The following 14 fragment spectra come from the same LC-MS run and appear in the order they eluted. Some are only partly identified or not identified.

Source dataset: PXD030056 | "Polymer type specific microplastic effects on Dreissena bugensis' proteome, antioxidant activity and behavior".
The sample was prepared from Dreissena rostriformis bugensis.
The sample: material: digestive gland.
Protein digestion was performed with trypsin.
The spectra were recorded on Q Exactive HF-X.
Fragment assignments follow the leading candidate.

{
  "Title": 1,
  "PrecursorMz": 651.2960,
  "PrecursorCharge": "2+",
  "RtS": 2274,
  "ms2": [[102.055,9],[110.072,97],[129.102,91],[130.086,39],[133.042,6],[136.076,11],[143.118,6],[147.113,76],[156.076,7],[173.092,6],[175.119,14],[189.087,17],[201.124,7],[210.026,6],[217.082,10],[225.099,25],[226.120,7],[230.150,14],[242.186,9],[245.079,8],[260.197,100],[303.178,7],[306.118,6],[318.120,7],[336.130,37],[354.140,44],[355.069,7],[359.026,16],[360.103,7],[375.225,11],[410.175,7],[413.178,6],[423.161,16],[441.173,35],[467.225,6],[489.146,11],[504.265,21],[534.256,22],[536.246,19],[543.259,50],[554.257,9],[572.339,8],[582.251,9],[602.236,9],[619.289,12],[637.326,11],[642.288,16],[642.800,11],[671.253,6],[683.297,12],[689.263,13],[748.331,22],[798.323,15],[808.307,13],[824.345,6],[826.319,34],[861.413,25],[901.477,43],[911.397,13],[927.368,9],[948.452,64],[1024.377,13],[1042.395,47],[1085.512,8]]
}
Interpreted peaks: no ion series assigned
Peptide call: not identified

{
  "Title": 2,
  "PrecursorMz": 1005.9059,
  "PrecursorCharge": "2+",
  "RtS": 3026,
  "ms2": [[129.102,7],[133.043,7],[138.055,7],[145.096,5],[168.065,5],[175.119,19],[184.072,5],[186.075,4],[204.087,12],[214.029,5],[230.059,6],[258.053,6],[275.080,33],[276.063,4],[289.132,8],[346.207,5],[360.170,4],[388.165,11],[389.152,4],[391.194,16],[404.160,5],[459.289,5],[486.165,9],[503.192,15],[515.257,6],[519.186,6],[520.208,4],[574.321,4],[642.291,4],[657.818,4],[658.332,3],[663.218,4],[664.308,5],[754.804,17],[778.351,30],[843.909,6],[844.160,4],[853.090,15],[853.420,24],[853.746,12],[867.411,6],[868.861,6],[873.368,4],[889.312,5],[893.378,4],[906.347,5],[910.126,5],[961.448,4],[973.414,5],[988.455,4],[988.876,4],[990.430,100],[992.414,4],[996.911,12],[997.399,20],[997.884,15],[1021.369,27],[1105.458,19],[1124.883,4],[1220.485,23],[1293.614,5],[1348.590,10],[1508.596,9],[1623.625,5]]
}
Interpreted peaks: 990.430 = y8, 275.080 = b2, 778.351 = y6, 1021.369 = b8, 1220.485 = y10, 1105.458 = y9, 175.119 = y1, 754.804 = y12 2+, 391.194 = y3, 503.192 = b4, 388.165 = b3, 1348.590 = y11, 1508.596 = y12, 486.165 = b4-NH3, 289.132 = internal C[+57.0215]K, 133.043 = a1, 519.186 = internal N[+0.9840]C[+57.0215]KD, 868.861 = y14 2+, 258.053 = b2-NH3, 906.347 = b7, 664.308 = y5, 889.312 = b7-NH3, 1623.625 = y13, 973.414 = y8-NH3, 404.160 = internal N[+0.9840]C[+57.0215]K, 276.063 = internal N[+0.9840]C[+57.0215], 360.170 = a3, 893.378 = y7, 663.218 = b5, 389.152 = internal LN[+0.9840]C[+57.0215]
Peptide call: C[+57.0215]NLN[+0.9840]C[+57.0215]KDDPDNC[+57.0215]ISER
Conf.: very high, 99%
Competing matches: none

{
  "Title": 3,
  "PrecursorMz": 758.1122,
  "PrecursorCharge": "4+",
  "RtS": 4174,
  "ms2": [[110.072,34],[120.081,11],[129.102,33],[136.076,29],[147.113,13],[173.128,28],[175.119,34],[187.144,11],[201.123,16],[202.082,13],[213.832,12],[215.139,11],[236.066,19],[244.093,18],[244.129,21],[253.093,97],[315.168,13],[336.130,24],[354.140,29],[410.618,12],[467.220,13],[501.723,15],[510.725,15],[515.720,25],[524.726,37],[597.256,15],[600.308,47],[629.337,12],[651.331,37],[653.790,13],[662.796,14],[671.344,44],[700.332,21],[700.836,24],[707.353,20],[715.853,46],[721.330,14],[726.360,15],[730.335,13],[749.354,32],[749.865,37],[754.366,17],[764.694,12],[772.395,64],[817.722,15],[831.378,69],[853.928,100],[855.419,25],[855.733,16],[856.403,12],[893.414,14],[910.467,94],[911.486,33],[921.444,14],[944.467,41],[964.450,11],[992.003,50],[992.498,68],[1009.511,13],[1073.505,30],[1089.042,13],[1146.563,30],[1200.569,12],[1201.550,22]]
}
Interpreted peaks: 853.928 = y15 2+, 253.093 = b2, 910.467 = y16 2+, 992.498 = y17 2+ M+1, 772.395 = y14 2+, 992.003 = y17 2+, 715.853 = y13 2+, 651.331 = y12 2+, 110.072 = imm H, 175.119 = y1, 136.076 = imm Y, 354.140 = b3, 515.720 = b10-NH3 2+, 336.130 = b3-H2O, 707.353 = y18 3+, 597.256 = b11-NH3 2+, 726.360 = y19 3+, 721.330 = b7-H2O, 202.082 = internal NS, 467.220 = b4, 1009.511 = y9-NH3, 315.168 = y6 2+, 653.790 = b12-NH3 2+, 1089.042 = y19 2+, 629.337 = y6, 215.139 = internal TL, 187.144 = internal TL-CO
Peptide call: DHTLNSANGHYLYIETSSP[+15.9949]QRPGQTAR
Conf.: low, 40%
Competing matches: DHTLNSANGHYLYIETSSPQRP[+15.9949]GQTAR - very low, 30%
Positional isomers that this scan does not fully resolve.

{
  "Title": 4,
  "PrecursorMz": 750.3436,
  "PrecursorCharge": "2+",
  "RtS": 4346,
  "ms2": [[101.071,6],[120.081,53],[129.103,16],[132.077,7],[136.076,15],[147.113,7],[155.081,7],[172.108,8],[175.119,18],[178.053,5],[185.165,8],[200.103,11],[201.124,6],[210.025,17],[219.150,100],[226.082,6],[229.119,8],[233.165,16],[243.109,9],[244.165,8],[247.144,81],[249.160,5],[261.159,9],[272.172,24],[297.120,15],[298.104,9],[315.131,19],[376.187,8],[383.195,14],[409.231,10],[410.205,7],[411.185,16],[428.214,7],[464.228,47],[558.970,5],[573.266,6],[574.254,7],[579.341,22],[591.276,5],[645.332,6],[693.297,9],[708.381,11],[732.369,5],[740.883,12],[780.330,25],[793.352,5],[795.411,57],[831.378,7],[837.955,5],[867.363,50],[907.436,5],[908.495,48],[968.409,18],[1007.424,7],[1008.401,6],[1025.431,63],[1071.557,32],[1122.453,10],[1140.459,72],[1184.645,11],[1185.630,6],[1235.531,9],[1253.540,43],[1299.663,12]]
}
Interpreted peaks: 219.150 = a2, 247.144 = b2, 1140.459 = y11, 1025.431 = y10, 120.081 = imm F, 867.363 = y8, 1253.540 = y12, 780.330 = y7, 175.119 = y1, 968.409 = y9, 233.165 = internal FL-CO, 1122.453 = y11-H2O, 693.297 = y6, 261.159 = internal FL, 1235.531 = y12-H2O, 376.187 = internal FLD, 229.119 = internal LD, 1007.424 = y10-H2O, 201.124 = internal LD-CO, 1008.401 = y10-NH3
Peptide call: VFLDGTSSND[+14.0157]GAM[+15.9949]R
Conf.: low, 60%
Competing matches: VFLDGTSSNDGAM[+15.9949]R[+14.0157] - very low, 15%
Positional isomers that this scan does not fully resolve.

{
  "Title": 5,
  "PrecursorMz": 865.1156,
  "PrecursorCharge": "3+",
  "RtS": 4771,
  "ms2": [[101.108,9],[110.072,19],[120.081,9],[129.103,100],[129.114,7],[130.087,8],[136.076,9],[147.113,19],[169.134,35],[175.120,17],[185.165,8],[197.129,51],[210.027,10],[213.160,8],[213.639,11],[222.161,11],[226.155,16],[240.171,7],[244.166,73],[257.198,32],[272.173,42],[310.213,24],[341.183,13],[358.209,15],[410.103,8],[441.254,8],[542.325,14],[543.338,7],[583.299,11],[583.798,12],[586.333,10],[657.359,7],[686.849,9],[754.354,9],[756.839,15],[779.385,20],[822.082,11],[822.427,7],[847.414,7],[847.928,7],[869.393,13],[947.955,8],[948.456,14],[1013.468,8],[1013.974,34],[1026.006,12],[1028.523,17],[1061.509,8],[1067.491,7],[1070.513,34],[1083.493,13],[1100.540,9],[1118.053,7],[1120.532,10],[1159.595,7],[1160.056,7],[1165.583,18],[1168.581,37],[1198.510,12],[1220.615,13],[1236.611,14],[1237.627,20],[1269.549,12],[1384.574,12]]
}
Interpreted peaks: 129.103 = b2 2+, 244.166 = y2, 1013.974 = y18 2+ M+1, 257.198 = b2, 310.213 = internal PVI, 147.113 = y1, 110.072 = imm H, 1165.583 = y10, 1028.523 = y9, 226.155 = y2-H2O, 358.209 = y3, 1236.611 = y11, 948.456 = y17 2+ M+1, 542.325 = y5, 341.183 = y3-NH3, 583.798 = y10 2+ M+1, 583.299 = y10 2+, 101.108 = a1, 1013.468 = y18 2+, 441.254 = internal PVIM, 1061.509 = y19-NH3 2+, 130.087 = y1-NH3, 947.955 = y17 2+, 240.171 = b2-NH3, 657.359 = y6
Peptide call: KKPVIMC[+57.0215]GDLNVAHQ[+0.9840]EIDIANPK isolated at M+2
Conf.: moderate, 80%
Competing matches: none

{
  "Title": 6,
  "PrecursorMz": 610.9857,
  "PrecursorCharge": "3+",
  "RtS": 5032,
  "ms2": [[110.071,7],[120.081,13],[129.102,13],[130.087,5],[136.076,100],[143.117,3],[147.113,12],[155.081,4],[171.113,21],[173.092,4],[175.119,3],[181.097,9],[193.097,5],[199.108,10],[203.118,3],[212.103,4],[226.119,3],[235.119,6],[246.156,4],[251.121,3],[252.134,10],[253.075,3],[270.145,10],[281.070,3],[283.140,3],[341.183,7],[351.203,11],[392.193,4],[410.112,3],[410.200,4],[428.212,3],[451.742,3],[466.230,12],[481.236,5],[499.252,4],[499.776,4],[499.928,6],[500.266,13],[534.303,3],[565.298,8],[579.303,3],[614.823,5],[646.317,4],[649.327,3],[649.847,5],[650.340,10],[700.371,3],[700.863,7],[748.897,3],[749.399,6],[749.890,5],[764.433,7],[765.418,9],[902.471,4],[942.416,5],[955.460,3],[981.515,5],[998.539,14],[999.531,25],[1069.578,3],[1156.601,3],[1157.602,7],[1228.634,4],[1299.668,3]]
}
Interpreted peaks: 136.076 = imm Y, 999.531 = y9, 171.113 = b2, 129.102 = y1-H2O, 500.266 = y9 2+, 120.081 = imm F, 466.230 = y4, 147.113 = y1, 351.203 = y3, 650.340 = y13 2+, 199.108 = internal PT, 252.134 = internal PTA-H2O, 270.145 = internal PTA, 765.418 = y7, 181.097 = internal PT-H2O, 565.298 = y5, 1157.602 = y11, 700.863 = y14 2+, 110.071 = imm H, 341.183 = internal PTAA, 499.928 = y15 3+, 235.119 = internal PH, 749.399 = y15 2+, 130.087 = y1-NH3, 614.823 = y12 2+, 981.515 = y9-H2O, 173.092 = internal TA, 155.081 = internal TA-H2O, 902.471 = y8, 1228.634 = y12, 499.252 = internal PTAASA, 649.327 = internal PHSIVN[+0.9840], 579.303 = y11 2+, 534.303 = internal PHSIV, 428.212 = internal PTAAS, 143.117 = a2, 451.742 = y8 2+, 1299.668 = y13
Peptide call: IGYPTAASAPHSIVN[+0.9840]GFK
Conf.: very high, 99%
Competing matches: none

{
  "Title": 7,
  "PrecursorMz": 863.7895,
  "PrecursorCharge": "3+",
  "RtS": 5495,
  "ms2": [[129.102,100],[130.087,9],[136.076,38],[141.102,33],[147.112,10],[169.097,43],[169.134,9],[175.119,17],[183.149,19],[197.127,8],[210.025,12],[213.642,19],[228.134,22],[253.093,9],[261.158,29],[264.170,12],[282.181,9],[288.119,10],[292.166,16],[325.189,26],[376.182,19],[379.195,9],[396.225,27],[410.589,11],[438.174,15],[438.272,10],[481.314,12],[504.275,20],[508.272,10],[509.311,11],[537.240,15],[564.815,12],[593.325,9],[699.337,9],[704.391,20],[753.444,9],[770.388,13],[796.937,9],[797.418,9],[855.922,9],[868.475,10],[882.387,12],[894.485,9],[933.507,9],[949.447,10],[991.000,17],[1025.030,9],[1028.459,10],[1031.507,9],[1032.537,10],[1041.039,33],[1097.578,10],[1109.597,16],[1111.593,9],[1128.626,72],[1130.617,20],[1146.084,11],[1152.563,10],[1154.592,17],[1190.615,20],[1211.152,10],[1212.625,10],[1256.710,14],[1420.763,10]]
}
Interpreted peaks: 129.102 = y1-H2O, 1128.626 = y10, 169.097 = b2, 136.076 = imm Y, 141.102 = a2, 1041.039 = y18 2+, 261.158 = y2, 396.225 = b4, 325.189 = internal PLN, 228.134 = internal LN, 504.275 = y4, 376.182 = y3, 1154.592 = y20 2+, 292.166 = internal YK, 1256.710 = y11, 770.388 = b7, 564.815 = y10 2+, 264.170 = b3-H2O, 481.314 = a5, 509.311 = b5, 1146.084 = y20-NH3 2+, 1032.537 = y18-NH3 2+, 147.112 = y1, 438.272 = internal PLNI, 1152.563 = b11-H2O, 1097.578 = y19 2+, 288.119 = internal DAT, 1211.152 = y21 2+, 1111.593 = y10-NH3, 282.181 = b3, 169.134 = internal PV-CO, 130.087 = y1-NH3, 379.195 = b4-NH3, 593.325 = b6-NH3, 197.127 = internal PV
Peptide call: APLNITC[+57.0215]IDATYKPVE[+14.0157]VSVKDNK
Conf.: very low, 30%
Competing matches: APLNITC[+57.0215]IDATYKPVEVSVK[+14.0157]DNK - very low, 20%
Positional isomers that this scan does not fully resolve.

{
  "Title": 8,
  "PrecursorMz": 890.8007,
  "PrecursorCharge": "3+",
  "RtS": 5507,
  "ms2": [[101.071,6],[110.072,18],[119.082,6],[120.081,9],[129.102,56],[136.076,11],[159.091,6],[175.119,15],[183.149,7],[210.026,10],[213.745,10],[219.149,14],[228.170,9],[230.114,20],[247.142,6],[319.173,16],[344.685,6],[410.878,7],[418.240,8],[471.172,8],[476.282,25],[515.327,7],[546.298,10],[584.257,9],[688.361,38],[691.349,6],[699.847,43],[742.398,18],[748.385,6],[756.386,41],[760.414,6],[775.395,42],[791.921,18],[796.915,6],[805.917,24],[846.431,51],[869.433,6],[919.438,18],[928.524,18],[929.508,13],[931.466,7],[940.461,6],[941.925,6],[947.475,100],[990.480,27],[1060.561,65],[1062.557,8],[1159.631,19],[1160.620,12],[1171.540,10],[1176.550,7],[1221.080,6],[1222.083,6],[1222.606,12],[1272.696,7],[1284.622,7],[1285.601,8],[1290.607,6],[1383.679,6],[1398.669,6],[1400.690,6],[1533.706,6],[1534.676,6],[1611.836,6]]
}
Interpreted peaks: no ion series assigned
Peptide call: unknown

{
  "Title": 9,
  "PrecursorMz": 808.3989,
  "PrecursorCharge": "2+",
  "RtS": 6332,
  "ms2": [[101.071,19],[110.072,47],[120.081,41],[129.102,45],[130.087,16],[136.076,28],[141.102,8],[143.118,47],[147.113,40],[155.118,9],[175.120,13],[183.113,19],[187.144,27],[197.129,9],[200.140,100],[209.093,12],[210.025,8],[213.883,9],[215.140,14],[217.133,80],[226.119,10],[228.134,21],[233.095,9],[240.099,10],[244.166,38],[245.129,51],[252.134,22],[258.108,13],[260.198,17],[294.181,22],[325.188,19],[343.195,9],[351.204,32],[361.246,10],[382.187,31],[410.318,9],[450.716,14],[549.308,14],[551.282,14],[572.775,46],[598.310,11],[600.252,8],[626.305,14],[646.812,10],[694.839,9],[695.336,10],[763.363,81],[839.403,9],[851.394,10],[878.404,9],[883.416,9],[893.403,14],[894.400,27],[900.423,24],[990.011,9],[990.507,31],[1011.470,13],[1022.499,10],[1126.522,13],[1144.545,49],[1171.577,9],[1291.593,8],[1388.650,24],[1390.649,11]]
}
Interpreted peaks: no ion series assigned
Peptide call: no confident match

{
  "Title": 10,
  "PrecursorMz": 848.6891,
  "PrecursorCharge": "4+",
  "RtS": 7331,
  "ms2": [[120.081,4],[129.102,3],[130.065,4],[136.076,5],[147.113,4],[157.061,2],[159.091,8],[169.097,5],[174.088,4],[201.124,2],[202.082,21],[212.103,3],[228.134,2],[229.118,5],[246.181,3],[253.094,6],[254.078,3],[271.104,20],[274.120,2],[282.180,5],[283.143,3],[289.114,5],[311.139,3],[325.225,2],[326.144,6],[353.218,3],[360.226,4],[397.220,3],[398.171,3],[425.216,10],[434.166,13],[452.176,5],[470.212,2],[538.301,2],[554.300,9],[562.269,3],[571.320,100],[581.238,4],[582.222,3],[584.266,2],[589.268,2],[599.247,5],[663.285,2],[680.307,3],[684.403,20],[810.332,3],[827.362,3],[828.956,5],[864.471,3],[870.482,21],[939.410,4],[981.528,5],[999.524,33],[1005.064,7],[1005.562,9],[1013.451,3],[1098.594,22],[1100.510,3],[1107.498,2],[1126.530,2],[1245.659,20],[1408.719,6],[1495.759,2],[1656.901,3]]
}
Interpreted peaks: 1005.562 = y19 2+ M+1, 159.091 = imm W, 1005.064 = y19 2+, 828.956 = y15 2+, 120.081 = imm F, 147.113 = y1, 939.410 = b9, 1656.901 = y15, 246.181 = y2, 864.471 = y16 2+, 129.102 = y1-H2O, 1107.498 = b11-H2O, 470.212 = b9 2+
Peptide call: NAHTIGC[+57.0215]NAVSWAPALAPNALFDQTGRPTLVK isolated at M+1
Conf.: low, 60%
Competing matches: none

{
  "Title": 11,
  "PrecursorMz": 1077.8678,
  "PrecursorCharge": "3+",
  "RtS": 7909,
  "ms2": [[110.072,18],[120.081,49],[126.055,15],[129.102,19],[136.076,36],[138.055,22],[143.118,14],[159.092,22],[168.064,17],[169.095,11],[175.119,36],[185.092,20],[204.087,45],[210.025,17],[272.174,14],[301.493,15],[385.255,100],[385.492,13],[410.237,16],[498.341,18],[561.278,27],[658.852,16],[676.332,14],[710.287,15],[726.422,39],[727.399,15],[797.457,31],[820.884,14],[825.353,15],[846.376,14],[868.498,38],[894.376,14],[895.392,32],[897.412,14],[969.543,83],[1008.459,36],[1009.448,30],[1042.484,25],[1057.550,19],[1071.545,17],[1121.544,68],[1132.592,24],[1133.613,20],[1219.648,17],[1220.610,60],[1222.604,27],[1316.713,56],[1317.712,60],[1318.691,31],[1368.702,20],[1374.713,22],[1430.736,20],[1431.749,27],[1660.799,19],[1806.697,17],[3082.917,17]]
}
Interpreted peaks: 385.255 = y3, 969.543 = y9, 1121.544 = b10, 1317.712 = y12 M+1, 1220.610 = b11, 1316.713 = y12, 120.081 = imm F, 726.422 = y6, 868.498 = y8, 1008.459 = b9, 136.076 = imm Y, 175.119 = y1, 797.457 = y7, 561.278 = b10 2+, 1431.749 = y14 M+1, 1132.592 = y10, 1430.736 = y14, 185.092 = internal PS, 498.341 = y4, 1219.648 = y11, 658.852 = y12 2+, 710.287 = b6
Peptide call: SRGFM[+15.9949]DNALLVFTTDNGGPSYTAANNLPLR isolated at M+3
Conf.: moderate, 65%
Competing matches: SRGFM[+15.9949]DNALLVFTTDN[+0.9840]GGPSYTAANNLPLR isolated at M+2 - very low, 30%
A deamidated peptide is hard to tell from a heavier isotope of the unmodified one.

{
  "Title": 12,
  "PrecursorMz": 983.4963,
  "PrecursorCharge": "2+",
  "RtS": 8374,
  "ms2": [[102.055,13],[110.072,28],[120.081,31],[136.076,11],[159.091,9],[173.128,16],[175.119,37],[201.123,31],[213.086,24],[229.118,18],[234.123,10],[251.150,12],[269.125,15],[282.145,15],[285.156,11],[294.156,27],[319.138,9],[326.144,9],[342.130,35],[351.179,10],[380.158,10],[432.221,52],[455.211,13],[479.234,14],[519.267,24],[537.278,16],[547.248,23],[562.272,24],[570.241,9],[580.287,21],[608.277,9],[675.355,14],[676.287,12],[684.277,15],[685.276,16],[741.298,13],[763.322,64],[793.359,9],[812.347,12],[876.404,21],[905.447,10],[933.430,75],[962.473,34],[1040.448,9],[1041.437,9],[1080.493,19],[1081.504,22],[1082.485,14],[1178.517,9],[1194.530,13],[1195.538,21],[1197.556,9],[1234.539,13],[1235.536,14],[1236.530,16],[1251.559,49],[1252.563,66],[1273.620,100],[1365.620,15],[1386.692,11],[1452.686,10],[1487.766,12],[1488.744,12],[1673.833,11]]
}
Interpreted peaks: 1273.620 = y11, 175.119 = y1, 962.473 = y8, 120.081 = imm F, 110.072 = imm H, 294.156 = b2, 562.272 = b5-H2O, 580.287 = b5, 675.355 = b6-H2O, 479.234 = b4, 1487.766 = y13, 1386.692 = y12, 905.447 = y7, 351.179 = b3
Peptide call: [+43.0058]-IHGQTIPVDGSFFTFTR
Conf.: moderate, 65%
Competing matches: none

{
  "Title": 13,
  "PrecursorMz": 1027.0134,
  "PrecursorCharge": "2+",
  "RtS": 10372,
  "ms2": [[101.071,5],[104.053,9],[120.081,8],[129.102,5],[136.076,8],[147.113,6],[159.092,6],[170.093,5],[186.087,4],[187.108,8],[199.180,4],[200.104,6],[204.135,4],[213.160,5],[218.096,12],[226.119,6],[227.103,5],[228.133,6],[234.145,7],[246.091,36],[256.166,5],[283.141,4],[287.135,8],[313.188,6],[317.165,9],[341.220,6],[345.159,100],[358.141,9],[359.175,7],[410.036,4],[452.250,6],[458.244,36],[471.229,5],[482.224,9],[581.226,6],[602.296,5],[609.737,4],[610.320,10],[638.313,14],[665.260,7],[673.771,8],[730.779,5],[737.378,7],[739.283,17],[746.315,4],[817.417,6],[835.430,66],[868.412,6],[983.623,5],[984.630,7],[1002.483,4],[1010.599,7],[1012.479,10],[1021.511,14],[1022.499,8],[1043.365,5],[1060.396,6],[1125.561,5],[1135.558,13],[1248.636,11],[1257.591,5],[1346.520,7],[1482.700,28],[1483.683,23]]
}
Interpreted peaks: 345.159 = b3, 458.244 = b4, 246.091 = b2, 1482.700 = y14, 638.313 = y6, 218.096 = a2, 1012.479 = y10, 358.141 = internal PEM, 482.224 = y4, 104.053 = imm M, 317.165 = a3, 187.108 = y2-NH3, 136.076 = imm Y, 737.378 = y7, 868.412 = y8, 147.113 = y1, 129.102 = y1-H2O, 213.160 = internal VI, 471.229 = internal IPEM, 227.103 = internal PE, 256.166 = internal VGV, 1125.561 = y11, 204.135 = y2
Peptide call: NMVIIPEMIGSMVGVYN[+0.9840]GK
Conf.: high, 95%
Competing matches: none

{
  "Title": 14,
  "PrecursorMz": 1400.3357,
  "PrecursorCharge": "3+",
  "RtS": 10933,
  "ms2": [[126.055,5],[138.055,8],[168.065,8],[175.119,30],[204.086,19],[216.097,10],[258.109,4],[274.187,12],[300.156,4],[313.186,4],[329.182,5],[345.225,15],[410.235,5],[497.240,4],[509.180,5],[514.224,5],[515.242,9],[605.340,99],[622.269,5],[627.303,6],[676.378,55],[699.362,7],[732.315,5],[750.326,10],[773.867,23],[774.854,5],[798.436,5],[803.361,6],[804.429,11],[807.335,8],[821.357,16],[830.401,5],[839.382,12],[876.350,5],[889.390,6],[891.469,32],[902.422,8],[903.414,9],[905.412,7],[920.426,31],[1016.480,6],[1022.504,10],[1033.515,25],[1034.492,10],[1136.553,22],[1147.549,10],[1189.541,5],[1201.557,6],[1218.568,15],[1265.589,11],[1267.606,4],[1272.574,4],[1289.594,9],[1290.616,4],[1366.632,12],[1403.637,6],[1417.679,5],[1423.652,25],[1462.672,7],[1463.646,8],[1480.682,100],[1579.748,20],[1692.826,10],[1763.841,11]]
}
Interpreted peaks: 1480.682 = y14, 605.340 = y5, 676.378 = y6, 891.469 = y8, 175.119 = y1, 1423.652 = y13, 1033.515 = b10, 1136.553 = y10, 1579.748 = y15, 345.225 = y3, 1366.632 = y12, 274.187 = y2, 804.429 = y7, 1265.589 = y11, 1763.841 = y17, 1022.504 = y9, 216.097 = internal SQ, 1692.826 = y16, 1147.549 = b11, 1463.646 = y14-NH3, 1462.672 = y14-H2O, 1201.557 = b12-NH3, 1016.480 = b10-NH3, 329.182 = internal SQI, 1417.679 = b14, 258.109 = internal QE, 313.186 = internal VVN, 300.156 = internal LGE
Peptide call: LC[+71.0371]GSGFQAVVNAAQEMMLGESQIALVGGTENMSQAPYAVR
Conf.: very low, 35%
Competing matches: none